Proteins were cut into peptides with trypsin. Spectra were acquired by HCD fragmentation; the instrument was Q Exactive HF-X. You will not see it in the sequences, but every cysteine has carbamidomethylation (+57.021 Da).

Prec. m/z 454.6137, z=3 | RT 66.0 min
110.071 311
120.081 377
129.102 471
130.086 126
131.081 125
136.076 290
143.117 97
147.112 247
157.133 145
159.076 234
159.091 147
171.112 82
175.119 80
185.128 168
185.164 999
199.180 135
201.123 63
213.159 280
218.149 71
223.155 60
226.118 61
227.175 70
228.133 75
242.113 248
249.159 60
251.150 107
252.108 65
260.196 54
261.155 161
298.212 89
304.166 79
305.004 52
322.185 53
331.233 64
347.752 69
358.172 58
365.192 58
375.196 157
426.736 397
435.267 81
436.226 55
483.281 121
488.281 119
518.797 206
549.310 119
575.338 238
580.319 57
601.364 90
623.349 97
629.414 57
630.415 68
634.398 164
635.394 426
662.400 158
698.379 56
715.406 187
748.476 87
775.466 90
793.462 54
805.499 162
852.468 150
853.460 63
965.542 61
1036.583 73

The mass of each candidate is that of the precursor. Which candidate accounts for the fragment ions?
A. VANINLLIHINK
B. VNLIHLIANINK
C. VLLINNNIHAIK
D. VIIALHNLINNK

Answer: D (VIIALHNLINNK).

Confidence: high
Peaks accounted for: y1 147.112 | y2 261.155 | y2(2+) 131.081 | y3 375.196 | y4 488.281 | y5 601.364 | y6 715.406 | y7 852.468 | y7(2+) 426.736 | y8 965.542 | y8(2+) 483.281 | y9 1036.583 | y9(2+) 518.797 | y10(2+) 575.338 | b2 213.159 | y1-18 129.102 | y1-17 130.086 | y3-17 358.172 | y6-17 698.379 | b6-18 629.414 | a2 185.164 | internal IA-28 157.133 | internal IA 185.128 | internal II-28 199.180 | internal LH-28 223.155 | internal II 227.175 | internal NL 228.133 | internal LH 251.150 | internal HN 252.108 | internal IIA 298.212 | internal ALH 322.185 | internal LHN 365.192 | internal IALH 435.267 | internal ALHN 436.226 | imm H 110.071